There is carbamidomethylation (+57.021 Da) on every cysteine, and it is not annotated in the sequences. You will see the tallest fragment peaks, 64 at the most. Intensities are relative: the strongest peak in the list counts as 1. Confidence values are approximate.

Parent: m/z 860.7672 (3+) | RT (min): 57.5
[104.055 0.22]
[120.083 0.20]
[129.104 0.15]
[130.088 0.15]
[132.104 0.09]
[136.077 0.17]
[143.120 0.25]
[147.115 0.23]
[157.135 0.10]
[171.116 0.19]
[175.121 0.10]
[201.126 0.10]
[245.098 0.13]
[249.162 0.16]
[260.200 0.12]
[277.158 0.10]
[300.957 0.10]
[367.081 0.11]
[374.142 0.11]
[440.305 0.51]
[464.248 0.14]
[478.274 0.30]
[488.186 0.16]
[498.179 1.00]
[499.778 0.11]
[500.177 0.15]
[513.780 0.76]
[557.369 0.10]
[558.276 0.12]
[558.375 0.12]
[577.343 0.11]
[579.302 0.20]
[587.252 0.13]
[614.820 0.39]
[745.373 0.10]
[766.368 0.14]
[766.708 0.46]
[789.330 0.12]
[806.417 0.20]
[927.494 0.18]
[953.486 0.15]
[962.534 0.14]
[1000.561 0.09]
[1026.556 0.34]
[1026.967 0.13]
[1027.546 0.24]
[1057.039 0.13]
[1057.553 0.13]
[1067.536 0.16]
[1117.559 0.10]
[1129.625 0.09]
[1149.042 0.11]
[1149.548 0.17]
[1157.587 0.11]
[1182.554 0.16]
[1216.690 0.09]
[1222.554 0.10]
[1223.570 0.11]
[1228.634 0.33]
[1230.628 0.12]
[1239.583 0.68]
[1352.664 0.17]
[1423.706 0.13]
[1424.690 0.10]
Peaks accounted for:
mz,ion
147.115,y1
260.200,y2
478.274,y4
577.343,y5
806.417,y7
953.486,y8
1067.536,y9
1182.554,y10
1239.583,y11
1352.664,y12
1423.706,y13
440.305,b4
927.494,b8
464.248,b8 2+
1026.556,b9
513.780,b9 2+
1157.587,b10
579.302,b10 2+
1228.634,b11
614.820,b11 2+
129.104,y1-H2O
130.088,y1-NH3
1222.554,y11-NH3
143.120,int LG-CO
171.116,int LG
245.098,int PM[Oxidation]
374.142,int PM[Oxidation]E
488.186,int PM[Oxidation]EN
104.055,imm M
120.083,imm F
Best match: RLGIPM[Oxidation]ENVMAIGDNFNDVSMLK 99%
Elemental formula: C110H182N30O35S3; Precursor error: +9.7 ppm; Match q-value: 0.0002; Protein match: Cof-type HAD-IIB family hydrolase (RAK27_02875, A0AAW9JQ36); Position in protein: 224-246; Protein's organism: Carnobacterium maltaromaticum; Neutral mass: 2579.280 Da

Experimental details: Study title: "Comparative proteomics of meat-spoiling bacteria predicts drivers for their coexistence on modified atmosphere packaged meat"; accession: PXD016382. Recorded for this sample: material: bacterial cells; medium: meat simulation medium; time: exponential growth phase. Cleavage enzyme: trypsin. Fragmentation: HCD; instrument: Q Exactive HF-X.